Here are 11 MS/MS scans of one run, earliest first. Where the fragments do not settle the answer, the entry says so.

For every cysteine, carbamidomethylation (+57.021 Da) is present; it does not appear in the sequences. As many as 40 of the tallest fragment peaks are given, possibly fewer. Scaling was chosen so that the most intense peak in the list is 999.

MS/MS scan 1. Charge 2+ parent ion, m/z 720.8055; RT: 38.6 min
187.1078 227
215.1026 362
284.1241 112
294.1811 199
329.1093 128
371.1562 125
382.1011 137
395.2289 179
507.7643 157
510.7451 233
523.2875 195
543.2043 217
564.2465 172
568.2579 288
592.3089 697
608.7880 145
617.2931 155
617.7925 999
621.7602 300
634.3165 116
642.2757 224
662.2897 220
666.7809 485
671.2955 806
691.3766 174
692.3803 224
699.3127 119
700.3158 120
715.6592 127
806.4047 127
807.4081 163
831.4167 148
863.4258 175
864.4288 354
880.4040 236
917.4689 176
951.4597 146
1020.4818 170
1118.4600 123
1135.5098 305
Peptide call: GSDS[+79.9663]PPSVSGESVR
Chance of being right: 55%
Close rivals: something unlisted (confidence 45%)
Explained peaks: b4-H3PO4 (329.1093); y10^2 (507.7643); y6-NH3 (617.2931); y6 (634.3165); y9 (917.4689)

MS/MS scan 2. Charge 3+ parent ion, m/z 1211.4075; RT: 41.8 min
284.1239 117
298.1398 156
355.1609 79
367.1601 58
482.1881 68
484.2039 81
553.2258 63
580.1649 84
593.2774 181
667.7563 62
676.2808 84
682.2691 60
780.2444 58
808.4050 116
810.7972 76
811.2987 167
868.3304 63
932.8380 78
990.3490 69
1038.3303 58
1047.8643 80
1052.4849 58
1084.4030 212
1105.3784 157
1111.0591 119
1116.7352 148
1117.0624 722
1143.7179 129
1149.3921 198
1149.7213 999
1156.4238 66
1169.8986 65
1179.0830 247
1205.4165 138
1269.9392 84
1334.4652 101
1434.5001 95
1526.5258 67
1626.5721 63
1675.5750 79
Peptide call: DAPAES[+79.9663]DAEEEAEDDDNEGDDS[+79.9663]DNESKSEETK
Chance of being right: 80%
Close rivals: DAPAES[+79.9663]DAEEEAEDDDNEGDDSDNES[+79.9663]KSEETK (confidence 5%); something unlisted (confidence 15%)
Explained peaks for the first candidate: b3 (284.1239); b4 (355.1609); b5 (484.2039); b6-H3PO4 (553.2258); y5 (593.2774); y7 (808.4050); y14^2 (810.7972); b9-H3PO4 (868.3304); y30^3 (1149.3921); parent-H2O^3 (1205.4165)

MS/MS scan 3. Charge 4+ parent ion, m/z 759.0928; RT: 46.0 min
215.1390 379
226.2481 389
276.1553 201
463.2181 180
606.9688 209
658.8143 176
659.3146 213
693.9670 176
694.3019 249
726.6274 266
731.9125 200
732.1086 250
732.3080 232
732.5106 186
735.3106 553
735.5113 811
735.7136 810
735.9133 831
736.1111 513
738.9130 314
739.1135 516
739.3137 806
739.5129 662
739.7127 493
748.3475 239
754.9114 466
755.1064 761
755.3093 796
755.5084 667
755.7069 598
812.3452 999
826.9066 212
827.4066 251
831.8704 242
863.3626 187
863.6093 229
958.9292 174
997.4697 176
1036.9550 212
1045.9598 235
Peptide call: SSESRPGPSTSSRPGLS[+79.9663]PSSSIGSM[+15.9949]ASSEK
Chance of being right: 40%
Close rivals: something unlisted (confidence 60%)
Explained peaks: y2 (276.1553); y9^2 (463.2181); b13^2 (658.8143); b13^2 isotope (659.3146); y8-CH4SO (748.3475); y8 (812.3452); b17-H3PO4^2 (826.9066); b17-H3PO4^2 isotope (827.4066); b19-H2O^2 (958.9292); b21-H2O^2 (1045.9598)

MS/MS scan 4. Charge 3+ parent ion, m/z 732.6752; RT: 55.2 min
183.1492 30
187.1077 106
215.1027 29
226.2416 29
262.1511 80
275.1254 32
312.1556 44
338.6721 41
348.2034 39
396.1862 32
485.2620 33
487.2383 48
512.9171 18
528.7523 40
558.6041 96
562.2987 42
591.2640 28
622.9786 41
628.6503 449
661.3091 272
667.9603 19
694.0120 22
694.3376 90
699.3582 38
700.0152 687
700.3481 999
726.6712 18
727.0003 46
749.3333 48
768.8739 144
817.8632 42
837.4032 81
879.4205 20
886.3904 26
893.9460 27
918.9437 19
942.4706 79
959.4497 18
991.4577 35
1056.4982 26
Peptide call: DVPIHHPLSELS[+79.9663]DREESR
Chance of being right: 90%
Close rivals: DVPIHHPLS[+79.9663]ELSDREESR (confidence 5%)
PTMs: phosphorylation on S12
Bond coverage: 8 of 17
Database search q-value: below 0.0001
Residues the ladder does not order: D1-V2, P7-S12, R14-E16, S17-R18
Explained peaks for the first candidate: a2 (187.1077); b2 (215.1027); y2 (262.1511); HH internal (275.1254); b3 (312.1556); y5^2 (338.6721); PIH internal (348.2034); y6^2 (396.1862); PIHH internal (485.2620); y8-H3PO4^2 (487.2383); b5 (562.2987); y16^3 (661.3091); b6 (699.3582); parent-H3PO4^3 (700.0152); y12-H3PO4^2 (700.3481); parent-H2O^3 (726.6712); parent-NH3^3 (727.0003); y12^2 (749.3333); y13-H3PO4^2 (768.8739); y13^2 (817.8632); y14-H3PO4^2 (837.4032); y14^2 (886.3904); y15-H3PO4^2 (893.9460); b16-H3PO4^2 (918.9437); y16-H3PO4^2 (942.4706); y16^2 (991.4577)

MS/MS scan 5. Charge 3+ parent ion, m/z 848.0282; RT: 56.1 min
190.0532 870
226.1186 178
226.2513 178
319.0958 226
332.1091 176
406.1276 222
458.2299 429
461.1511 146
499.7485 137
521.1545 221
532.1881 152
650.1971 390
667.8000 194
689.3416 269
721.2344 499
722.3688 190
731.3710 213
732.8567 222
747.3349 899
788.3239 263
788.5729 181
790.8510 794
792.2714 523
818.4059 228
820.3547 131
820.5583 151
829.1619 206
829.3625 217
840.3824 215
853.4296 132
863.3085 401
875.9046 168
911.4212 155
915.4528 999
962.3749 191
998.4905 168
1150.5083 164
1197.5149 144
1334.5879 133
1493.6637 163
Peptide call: [+42.0106]-M[+15.9949]ESDEAAAVSPQATT[+79.9663]PSGGTGASGPK
Chance of being right: 95%
Close rivals: none found
PTMs: acetylation on the N-terminus, oxidation on M1 and phosphorylation on T15
Bond coverage: 14 of 25
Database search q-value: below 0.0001
Protein match: WD-40 repeat-containing protein MSI4 (MSI4, O22607)
Protein positions: 1-26
Residues the ladder does not order: P11-A13, T14-T15, G18-K26
Explained peaks: b1 (190.0532); PQ internal (226.1186); b2 (319.0958); ESD internal (332.1091); b3 (406.1276); y11^2 (458.2299); ESDE internal (461.1511); y12-H3PO4^2 (499.7485); b4 (521.1545); b5 (650.1971); b6 (721.2344); y9 (731.3710); y16^2 (747.3349); y17^2 (790.8510); b7 (792.2714); y10 (818.4059); y18^2 (840.3824); b8 (863.3085); y19^2 (875.9046); y20^2 (911.4212); y11 (915.4528); b9 (962.3749); y12-H3PO4 (998.4905); y13 (1197.5149); y16 (1493.6637)

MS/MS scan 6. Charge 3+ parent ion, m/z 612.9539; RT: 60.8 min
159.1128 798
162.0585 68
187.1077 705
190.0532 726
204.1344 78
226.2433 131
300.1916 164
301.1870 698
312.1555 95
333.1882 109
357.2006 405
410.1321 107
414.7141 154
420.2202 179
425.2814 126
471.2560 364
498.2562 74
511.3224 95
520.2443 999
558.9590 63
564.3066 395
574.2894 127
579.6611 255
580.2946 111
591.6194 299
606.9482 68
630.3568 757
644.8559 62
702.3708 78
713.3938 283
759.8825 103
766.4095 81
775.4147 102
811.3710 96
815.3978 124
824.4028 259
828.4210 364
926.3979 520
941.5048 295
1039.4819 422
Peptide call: [+42.0106]-M[+15.9949]EDDGKSS[+79.9663]PKLPIPGK
Chance of being right: 80%
Close rivals: [+42.0106]-M[+15.9949]EDDGKS[+79.9663]SPKLPIPGK (confidence 20%)
Explained peaks for the first candidate: a1 (162.0585); y2-NH3 (187.1077); b1 (190.0532); y2 (204.1344); y3 (301.1870); y8^2 (425.2814); y5 (511.3224); parent-H3PO4^3 (580.2946); parent-CH4SO^3 (591.6194); parent-H2O^3 (606.9482); y12^2 (644.8559); y13^2 (702.3708); y14^2 (759.8825); y15-H3PO4^2 (775.4147); y15-H2O^2 (815.3978); y15^2 (824.4028)

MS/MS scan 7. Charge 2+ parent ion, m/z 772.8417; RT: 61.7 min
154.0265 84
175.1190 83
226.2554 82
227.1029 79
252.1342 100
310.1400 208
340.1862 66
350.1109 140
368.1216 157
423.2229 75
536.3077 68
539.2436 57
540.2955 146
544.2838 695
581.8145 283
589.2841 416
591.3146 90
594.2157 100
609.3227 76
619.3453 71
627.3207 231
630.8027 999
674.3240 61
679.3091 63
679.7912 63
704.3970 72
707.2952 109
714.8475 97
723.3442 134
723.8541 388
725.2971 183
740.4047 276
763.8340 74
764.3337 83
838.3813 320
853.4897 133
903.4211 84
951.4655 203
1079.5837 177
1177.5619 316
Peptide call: VST[+79.9663]PEILT[+79.9663]PSGQR
Chance of being right: 98%
Close rivals: none found
PTMs: phosphorylation on T3 and phosphorylation on T8
Bond coverage: 7 of 12
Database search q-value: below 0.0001
Residues the ladder does not order: V1-S2, P4-E5, P9-Q12
Explained peaks: y1 (175.1190); PE internal (227.1029); PEI internal (340.1862); b3-H2O (350.1109); b3 (368.1216); y10-H3PO4^2 (540.2955); y5 (544.2838); y10^2 (589.2841); b5 (594.2157); b6-H3PO4 (609.3227); y6-H3PO4 (627.3207); y11-H3PO4^2 (630.8027); y12-H3PO4^2 (674.3240); a6 (679.3091); y11^2 (679.7912); b6 (707.2952); parent-H3PO4^2 (723.8541); y6 (725.2971); y7-H3PO4 (740.4047); parent-H2O^2 (763.8340); parent-NH3^2 (764.3337); y7 (838.3813); y8-H3PO4 (853.4897); b8-H3PO4 (903.4211); y8 (951.4655); y10-H3PO4 (1079.5837); y10 (1177.5619)

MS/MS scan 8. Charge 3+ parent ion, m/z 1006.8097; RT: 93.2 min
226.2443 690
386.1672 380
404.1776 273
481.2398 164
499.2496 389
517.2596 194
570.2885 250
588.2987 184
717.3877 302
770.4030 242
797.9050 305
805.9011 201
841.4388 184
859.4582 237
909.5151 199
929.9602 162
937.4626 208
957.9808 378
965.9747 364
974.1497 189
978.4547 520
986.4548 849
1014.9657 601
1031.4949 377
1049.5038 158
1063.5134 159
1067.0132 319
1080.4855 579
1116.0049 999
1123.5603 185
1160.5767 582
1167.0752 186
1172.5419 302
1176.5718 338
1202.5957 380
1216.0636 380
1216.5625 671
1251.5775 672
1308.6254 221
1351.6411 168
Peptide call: TSQSIASLAMGPPS[+79.9663]PSLHPSM[+15.9949]QPSSSALR
Chance of being right: 85%
Close rivals: something unlisted (confidence 15%)
PTMs: phosphorylation on S14 and oxidation on M21
Bond coverage: 12 of 28
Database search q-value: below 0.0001
Protein match: Protein EMSY-LIKE 3 (EML3, F4K2F0)
Protein positions: 148-176
Residues the ladder does not order: T1-Q3, P12-S14, P15-H18, P19-Q22, P23-R29
Explained peaks: b4-H2O (386.1672); b4 (404.1776); b5-H2O (499.2496); b5 (517.2596); b6-H2O (570.2885); b6 (588.2987); y7 (717.3877); b8-H2O (770.4030); y15^2 (805.9011); b9-H2O (841.4388); b9 (859.4582); y18-H3PO4^2 (937.4626); y19-H3PO4^2 (965.9747); parent-H3PO4^3 (974.1497); y18^2 (986.4548); y19^2 (1014.9657); y20-H3PO4^2 (1031.4949); y21-H3PO4^2 (1067.0132); y20^2 (1080.4855); y21^2 (1116.0049); y22-H3PO4^2 (1123.5603); y23-H3PO4^2 (1167.0752); y22^2 (1172.5419); y11 (1176.5718); y24-H3PO4^2 (1202.5957); y23^2 (1216.0636); y23^2 isotope (1216.5625); y24^2 (1251.5775); y26^2 (1351.6411)

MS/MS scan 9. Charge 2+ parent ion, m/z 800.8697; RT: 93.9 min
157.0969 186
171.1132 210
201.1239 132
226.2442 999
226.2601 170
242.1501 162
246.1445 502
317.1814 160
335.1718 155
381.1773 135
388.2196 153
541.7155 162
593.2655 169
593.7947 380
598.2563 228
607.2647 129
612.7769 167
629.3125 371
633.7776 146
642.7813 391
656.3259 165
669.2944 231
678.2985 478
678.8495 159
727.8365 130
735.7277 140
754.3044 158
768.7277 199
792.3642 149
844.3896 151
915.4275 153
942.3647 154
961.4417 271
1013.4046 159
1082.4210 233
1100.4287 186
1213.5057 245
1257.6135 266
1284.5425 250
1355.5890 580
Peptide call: SKS[+79.9663]ELEGMASIAAVGA
Chance of being right: 80%
Close rivals: S[+79.9663]KSELEGMASIAAVGA (confidence 20%)
Explained peaks for the first candidate: VG internal (157.0969); AV internal (171.1132); SI internal (201.1239); AAV internal (242.1501); y3 (246.1445); y4 (317.1814); y5 (388.2196); b10-H2O^2 (541.7155); b12-H3PO4^2 (593.7947); b11-H2O^2 (598.2563); b11^2 (607.2647); b13-H3PO4^2 (629.3125); b12-H2O^2 (633.7776); b12^2 (642.7813); b6-H3PO4 (656.3259); b13-H2O^2 (669.2944); b13^2 (678.2985); b14-H3PO4^2 (678.8495); b14^2 (727.8365); b6 (754.3044); parent-NH3^2 (792.3642); b8-H3PO4 (844.3896); b9-H3PO4 (915.4275); b8 (942.3647); b9 (1013.4046); b10-H2O (1082.4210); b10 (1100.4287); b11 (1213.5057); b13-H3PO4 (1257.6135); b12 (1284.5425); b13 (1355.5890)

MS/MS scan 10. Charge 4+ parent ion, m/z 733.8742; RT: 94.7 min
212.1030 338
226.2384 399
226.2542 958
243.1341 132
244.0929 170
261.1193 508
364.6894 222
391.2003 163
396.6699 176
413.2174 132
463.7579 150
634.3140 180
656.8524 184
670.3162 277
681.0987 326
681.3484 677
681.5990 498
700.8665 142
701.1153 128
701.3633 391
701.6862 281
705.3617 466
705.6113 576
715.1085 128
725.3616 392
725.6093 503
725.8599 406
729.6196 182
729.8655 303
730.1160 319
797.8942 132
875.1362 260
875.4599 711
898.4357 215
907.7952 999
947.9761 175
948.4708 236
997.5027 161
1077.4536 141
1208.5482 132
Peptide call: NPPPDAPHLVVTTPDIESLRPKS[+79.9663]PM[+15.9949]K
Chance of being right: 40%
Close rivals: NPPPDAPHLVVTT[+79.9663]PDIESLRPKSPM[+15.9949]K (confidence 10%); NPPPDAPHLVVTTPDIES[+79.9663]LRPKSPM[+15.9949]K (confidence 5%); something unlisted (confidence 45%)
Explained peaks for the first candidate: b2 (212.1030); y3 (391.2003); y24^4 (681.0987); y24^4 isotope (681.3484); y24^4 2nd isotope (681.5990); y25^4 (705.3617); y25^4 isotope (705.6113); parent-NH3^4 (729.6196); parent-NH3^4 isotope (729.8655); parent-NH3^4 2nd isotope (730.1160); y15^2 (898.4357); y24^3 (907.7952); y16^2 (947.9761); y16^2 isotope (948.4708)

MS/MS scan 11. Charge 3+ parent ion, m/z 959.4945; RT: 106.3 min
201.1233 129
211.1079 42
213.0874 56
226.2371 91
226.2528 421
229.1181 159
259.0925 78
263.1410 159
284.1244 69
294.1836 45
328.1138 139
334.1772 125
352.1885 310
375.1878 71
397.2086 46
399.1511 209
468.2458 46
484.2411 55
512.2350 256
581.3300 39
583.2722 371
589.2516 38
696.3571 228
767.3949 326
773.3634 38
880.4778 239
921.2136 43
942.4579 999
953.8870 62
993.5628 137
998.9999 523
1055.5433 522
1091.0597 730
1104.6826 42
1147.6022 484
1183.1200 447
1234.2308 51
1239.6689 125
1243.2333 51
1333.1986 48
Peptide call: DPDALALALLPIQASGGGNNSSGRPTGGGGR
Chance of being right: 90%
Close rivals: none found
PTMs: none
Bond coverage: 10 of 30
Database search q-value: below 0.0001
Residues the ladder does not order: D1-P2, P11-Q13, A14-R31
Explained peaks: b2 (213.0874); PDA internal (284.1244); b3 (328.1138); PDAL internal (397.2086); b4 (399.1511); PDALA internal (468.2458); a5 (484.2411); b5 (512.2350); PDALAL internal (581.3300); b6 (583.2722); b7 (696.3571); b8 (767.3949); y18^2 (773.3634); b9 (880.4778); y21^2 (942.4579); b10 (993.5628); y22^2 (998.9999); y23^2 (1055.5433); y24^2 (1091.0597); y25^2 (1147.6022); y26^2 (1183.1200); y27^2 (1239.6689)

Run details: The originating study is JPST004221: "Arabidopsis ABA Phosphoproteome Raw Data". Species sampled: Arabidopsis thaliana. The sample: strain: Col-0; genotype: wild type; material: root; treatment: abscisic acid (ABA); dose: 50 µM; time: 0 min; extract: phosphopeptide enrichment (HAMMOC). The protease here was trypsin. The instrument in this experiment was Q Exactive; ions were fragmented by HCD.